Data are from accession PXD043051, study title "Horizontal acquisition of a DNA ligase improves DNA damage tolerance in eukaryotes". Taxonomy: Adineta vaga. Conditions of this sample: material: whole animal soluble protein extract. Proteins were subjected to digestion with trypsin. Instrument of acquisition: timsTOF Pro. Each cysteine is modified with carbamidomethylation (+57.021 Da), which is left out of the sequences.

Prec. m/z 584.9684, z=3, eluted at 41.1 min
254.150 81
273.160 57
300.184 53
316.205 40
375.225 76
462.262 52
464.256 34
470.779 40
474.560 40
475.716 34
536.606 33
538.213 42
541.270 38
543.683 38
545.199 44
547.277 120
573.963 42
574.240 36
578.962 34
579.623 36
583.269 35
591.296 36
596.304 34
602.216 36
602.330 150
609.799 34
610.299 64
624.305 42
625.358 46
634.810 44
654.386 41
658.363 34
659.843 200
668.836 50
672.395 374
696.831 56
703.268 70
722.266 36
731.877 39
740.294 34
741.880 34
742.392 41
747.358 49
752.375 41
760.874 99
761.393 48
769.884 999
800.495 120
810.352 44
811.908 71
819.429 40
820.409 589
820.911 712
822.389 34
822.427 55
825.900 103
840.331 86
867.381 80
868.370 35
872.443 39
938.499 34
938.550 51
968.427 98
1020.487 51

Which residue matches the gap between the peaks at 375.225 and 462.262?
The gap amounts to 87.037; the matching residue is serine (S) at residue mass 87.032.

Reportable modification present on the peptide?
No modification to report.

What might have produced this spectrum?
{"LTGYDEHHKPLSVEK": "99%"}

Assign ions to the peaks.
ion	m/z
y13++	769.884
y14++ isotope	820.911
y14++	820.409
y6	672.395
y11++	659.843
y10++	602.330
y14+++	547.277
y7	800.495
y13-H2O++	760.874
b3-H2O	254.150
y3	375.225
y4	462.262
internal-YDEH	545.199
y6-H2O	654.386
parent-H2O+++	578.962